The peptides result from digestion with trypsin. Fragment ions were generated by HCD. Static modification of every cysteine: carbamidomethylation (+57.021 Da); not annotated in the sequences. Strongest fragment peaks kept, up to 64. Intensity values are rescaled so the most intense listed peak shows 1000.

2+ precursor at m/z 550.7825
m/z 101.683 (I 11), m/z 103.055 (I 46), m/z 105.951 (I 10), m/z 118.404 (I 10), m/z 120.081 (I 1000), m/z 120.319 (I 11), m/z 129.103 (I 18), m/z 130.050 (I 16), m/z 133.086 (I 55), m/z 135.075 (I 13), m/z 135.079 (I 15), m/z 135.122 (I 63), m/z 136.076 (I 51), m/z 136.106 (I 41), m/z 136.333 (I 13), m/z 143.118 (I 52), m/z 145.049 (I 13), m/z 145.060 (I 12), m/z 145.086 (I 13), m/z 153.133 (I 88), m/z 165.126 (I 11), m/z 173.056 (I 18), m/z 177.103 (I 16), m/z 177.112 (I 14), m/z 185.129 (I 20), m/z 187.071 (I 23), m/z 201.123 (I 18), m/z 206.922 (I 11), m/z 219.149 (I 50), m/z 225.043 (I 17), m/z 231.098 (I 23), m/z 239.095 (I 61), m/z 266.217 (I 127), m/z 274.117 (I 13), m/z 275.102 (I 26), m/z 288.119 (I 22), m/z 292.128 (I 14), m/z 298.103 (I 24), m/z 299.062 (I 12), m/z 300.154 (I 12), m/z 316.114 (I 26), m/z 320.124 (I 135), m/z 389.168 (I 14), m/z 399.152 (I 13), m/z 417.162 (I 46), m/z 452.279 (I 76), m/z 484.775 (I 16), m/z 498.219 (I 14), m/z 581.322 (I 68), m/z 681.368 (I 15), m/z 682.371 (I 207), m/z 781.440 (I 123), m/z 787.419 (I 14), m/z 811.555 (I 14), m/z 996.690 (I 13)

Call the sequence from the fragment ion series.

The neutral mass is 1099.550 Da for the 2+ precursor at m/z 550.7825.

The y-ion series, read from the C-terminus, with a start of 19.018 (water plus a proton):
y1 153.133: +134.115 = K(+6.02)
y2 266.217: +113.084 = L/I
y ion 452.279: +186.062 = a gap that fits W, or A + D, or E + G (order open)
y ion 581.322: +129.043 = E
y ion 682.371: +101.049 = T
y ion 781.440: +99.069 = V
Intact peptide (MH+) less the final y ion: 319.12 = a stretch that the mass alone does not identify

b ions in order from the N-terminus, measured from a proton (1.007):
b2 173.056: +172.049 = a gap that fits D + G (order open)
b3 320.124: +147.068 = F

The steps fix [gap 172.049]FVTE[gap 186.062]LK(+6), where a mass stands for residues that they leave open. Leu and Ile weigh the same, so both are written L.

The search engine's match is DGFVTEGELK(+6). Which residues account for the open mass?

172.049: DG, 172.048 by calculation
186.062: GE, 186.064 by calculation
The peptide's calculated mass is 1099.549 Da.

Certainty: very strong, 99%
Peak identities: 153.133: y1+ +K(+6), 266.217: y2+ +L, 452.279: y4+ +GE, 581.322: y5+ +E, 682.371: y6+ +T, 781.440: y7+ +V, 173.056: b2+ +DG, 320.124: b3+ +F, 135.122: y1-H2O+, 136.106: y1-NH3+, 145.060: a2+, 292.128: a3+, 187.071: internal EG, 201.123: internal VT, 231.098: internal TE, 288.119: internal TEG, 298.103: internal EGE-H2O, 300.154: internal GEL, 316.114: internal EGE, 417.162: internal TEGE, 120.081: F immonium